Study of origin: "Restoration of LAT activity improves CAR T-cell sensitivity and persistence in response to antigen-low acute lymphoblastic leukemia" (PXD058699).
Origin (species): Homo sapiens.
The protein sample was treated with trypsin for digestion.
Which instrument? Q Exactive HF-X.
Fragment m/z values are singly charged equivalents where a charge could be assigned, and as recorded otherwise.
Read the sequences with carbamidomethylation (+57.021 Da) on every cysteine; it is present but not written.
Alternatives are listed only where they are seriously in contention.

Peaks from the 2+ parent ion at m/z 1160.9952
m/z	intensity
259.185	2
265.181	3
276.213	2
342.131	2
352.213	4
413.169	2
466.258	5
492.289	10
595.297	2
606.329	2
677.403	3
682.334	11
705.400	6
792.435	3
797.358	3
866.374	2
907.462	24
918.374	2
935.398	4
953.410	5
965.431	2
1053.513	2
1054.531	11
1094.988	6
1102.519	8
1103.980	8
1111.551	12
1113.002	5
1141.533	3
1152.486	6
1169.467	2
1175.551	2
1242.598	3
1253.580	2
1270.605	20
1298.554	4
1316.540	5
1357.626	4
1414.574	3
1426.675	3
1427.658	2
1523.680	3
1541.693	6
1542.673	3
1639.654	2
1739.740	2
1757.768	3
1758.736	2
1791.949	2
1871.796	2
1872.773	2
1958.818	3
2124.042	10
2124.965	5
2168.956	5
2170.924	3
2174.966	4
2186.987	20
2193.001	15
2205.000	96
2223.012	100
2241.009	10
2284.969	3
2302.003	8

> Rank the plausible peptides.
LR(+6.02)TDNVSDFSESS(+79.97)DSENSNK(+4.03)
Estimated probability: 0.95

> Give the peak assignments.
- b2-NH3, 259.19
- y2, 265.18
- b2, 276.21
- y3, 352.21
- y4, 466.26
- b4, 492.29
- y5, 595.30
- b5, 606.33
- a6, 677.40
- y6, 682.33
- b6, 705.40
- b7, 792.44
- y7, 797.36
- y8-H3PO4, 866.37
- b8, 907.46
- y9-H3PO4, 953.41
- b9, 1054.53
- precursor-NH3^2, 1152.49
- y11-H3PO4, 1169.47
- b11-NH3, 1253.58
- b11, 1270.61
- y12-H3PO4, 1316.54
- b12, 1357.63
- b13-H3PO4, 1426.68
- b14-H3PO4, 1541.69
- b14, 1639.65
- b16-H3PO4, 1757.77
- b17-H3PO4, 1871.80
- b18-H3PO4, 1958.82

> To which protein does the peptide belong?
Probable JmjC domain-containing histone demethylation protein 2C (JMJD1C, Q15652), residues 367 to 386.

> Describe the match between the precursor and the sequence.
Expected m/z 1160.9941; deviation +0.9 ppm.

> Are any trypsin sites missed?
It has none.